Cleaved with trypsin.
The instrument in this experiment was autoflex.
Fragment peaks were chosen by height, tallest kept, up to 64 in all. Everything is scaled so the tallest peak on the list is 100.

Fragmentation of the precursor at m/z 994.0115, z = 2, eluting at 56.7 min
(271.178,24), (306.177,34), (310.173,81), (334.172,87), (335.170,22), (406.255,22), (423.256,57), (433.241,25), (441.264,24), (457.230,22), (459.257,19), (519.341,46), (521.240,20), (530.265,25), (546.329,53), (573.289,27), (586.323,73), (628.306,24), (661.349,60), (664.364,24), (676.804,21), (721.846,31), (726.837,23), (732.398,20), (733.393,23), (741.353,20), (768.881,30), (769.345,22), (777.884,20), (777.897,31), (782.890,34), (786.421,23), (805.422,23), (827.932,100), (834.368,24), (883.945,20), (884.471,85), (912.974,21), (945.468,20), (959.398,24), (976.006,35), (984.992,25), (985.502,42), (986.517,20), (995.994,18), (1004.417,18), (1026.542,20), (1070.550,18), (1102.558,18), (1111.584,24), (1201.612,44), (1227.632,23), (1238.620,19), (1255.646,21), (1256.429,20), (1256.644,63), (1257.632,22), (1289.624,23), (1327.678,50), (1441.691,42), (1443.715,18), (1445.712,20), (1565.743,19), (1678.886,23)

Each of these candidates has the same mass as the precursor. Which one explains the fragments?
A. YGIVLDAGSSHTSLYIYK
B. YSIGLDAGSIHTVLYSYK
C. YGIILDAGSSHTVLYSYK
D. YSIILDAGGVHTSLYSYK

Result: A, YGIVLDAGSSHTSLYIYK. b and y ions matched: 13 for A, 1 for B, 2 for C and 2 for D.

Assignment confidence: very strong, 99%
Annotated peaks: b3 334.17; y2 310.17; y4 586.32; b6 661.35; y3 423.26; b5 546.33; precursor-17(2+) 985.50; y13 1441.69; b15(2+) 782.89; a3 306.18; y14(2+) 777.90; y14-18(2+) 768.88; precursor-18(2+) 984.99; b4 433.24; y9 1111.58; y11 1255.65; b10-18 945.47; b7 732.40; y11-17 1238.62